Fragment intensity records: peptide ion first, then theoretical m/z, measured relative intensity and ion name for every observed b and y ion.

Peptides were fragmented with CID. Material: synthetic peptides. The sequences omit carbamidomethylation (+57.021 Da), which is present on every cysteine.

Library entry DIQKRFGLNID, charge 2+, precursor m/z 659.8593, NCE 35
229.118 9 b2
247.129 3 y2
357.177 7 b3
361.172 2 y3
417.727 1 y7^2
423.235 2 b7^2
474.256 2 y4
479.777 25 b8^2
481.775 5 y8^2
485.272 2 b4
531.277 2 y5
536.799 39 b9^2
545.804 31 y9^2
593.341 53 b10^2
602.346 100 y10^2
641.373 33 b5
678.346 6 y6
788.441 13 b6
834.447 38 y7
845.463 11 b7
958.547 34 b8
962.542 31 y8
1072.590 8 b9
1090.600 9 y9

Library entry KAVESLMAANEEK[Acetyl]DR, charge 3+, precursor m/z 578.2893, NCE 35
175.119 6 y1
230.629 2 y3^2
258.145 3 b5^2
290.146 33 y2
295.151 5 y4^2
299.208 5 b3
314.687 1 b6^2
359.672 9 y5^2
380.207 6 b7^2
415.726 52 b8^2
416.693 52 y6^2
428.250 14 b4
451.244 68 b9^2
452.212 81 y7^2
460.251 72 y3
487.731 17 y8^2
508.266 39 b10^2
515.282 6 b5
553.251 26 y9^2
572.787 22 b11^2
589.294 100 y4
609.793 1 y10^2
628.366 65 b6
637.308 37 b12^2
653.309 8 y11^2
717.830 6 y12^2
718.337 46 y5
722.361 27 b13^2
759.407 65 b7
779.875 22 b14^2
802.883 4 y14^2
830.444 80 b8
832.380 63 y6
901.481 53 b9
903.417 20 y7
974.454 10 y8
1015.524 11 b10
1144.567 3 b11

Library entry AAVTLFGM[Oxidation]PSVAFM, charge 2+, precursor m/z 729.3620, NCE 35
242.150 2 b3
297.127 17 y2
343.198 4 b4
368.164 4 y3
456.282 6 b5
467.232 4 y4
554.264 1 y5
603.350 26 b6
651.317 100 y6
660.372 8 b7
798.352 5 y7
807.407 46 b8
855.374 39 y8
904.460 3 b9
991.492 6 b10
1002.442 28 y9
1090.560 20 b11
1115.526 4 y10
1161.597 51 b12
1216.574 6 y11
1308.666 5 b13